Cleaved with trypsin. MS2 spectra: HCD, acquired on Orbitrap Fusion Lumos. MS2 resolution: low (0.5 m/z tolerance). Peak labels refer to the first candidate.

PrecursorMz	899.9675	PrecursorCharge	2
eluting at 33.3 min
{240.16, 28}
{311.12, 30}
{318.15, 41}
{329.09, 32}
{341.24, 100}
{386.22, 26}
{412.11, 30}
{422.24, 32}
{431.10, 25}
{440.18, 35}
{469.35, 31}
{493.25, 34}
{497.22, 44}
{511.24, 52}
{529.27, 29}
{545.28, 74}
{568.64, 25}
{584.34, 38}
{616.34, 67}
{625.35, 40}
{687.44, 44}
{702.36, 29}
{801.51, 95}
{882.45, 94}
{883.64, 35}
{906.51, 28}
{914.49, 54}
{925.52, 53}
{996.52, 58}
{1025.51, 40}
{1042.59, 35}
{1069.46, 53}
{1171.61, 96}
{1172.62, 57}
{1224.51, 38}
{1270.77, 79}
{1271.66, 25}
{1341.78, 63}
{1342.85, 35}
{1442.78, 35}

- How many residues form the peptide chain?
  The peptide has 19 residues.

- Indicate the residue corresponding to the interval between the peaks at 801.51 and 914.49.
  Gap: 112.98 | Match: leucine or isoleucine (L/I) | Residue mass: 113.08

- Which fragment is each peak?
  318.15 (y3); 431.10 (y4); 545.28 (y6); 616.34 (y7); 687.44 (y8); 801.51 (y9); 914.49 (y10); 1042.59 (y11); 1171.61 (y12); 1270.77 (y13); 1341.78 (y14); 1442.78 (y15); 529.27 (b6); 440.18 (b5-H2O); 511.24 (b6-H2O); 1172.62 (y12 iso1); 1271.66 (y13 iso1); 1342.85 (y14 iso1)

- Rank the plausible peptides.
  1) EGVATAVEQINAAGGINGK: confident

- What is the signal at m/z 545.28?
  m/z 545.28 is due to y6, that is, the last 6 residues (GGINGK), charge 1+.

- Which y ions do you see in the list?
  y3, y4, y6, y7, y8, y9, y10, y11, y12, y13, y14 and y15.

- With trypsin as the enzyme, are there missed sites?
  No, none.

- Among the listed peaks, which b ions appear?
  b6.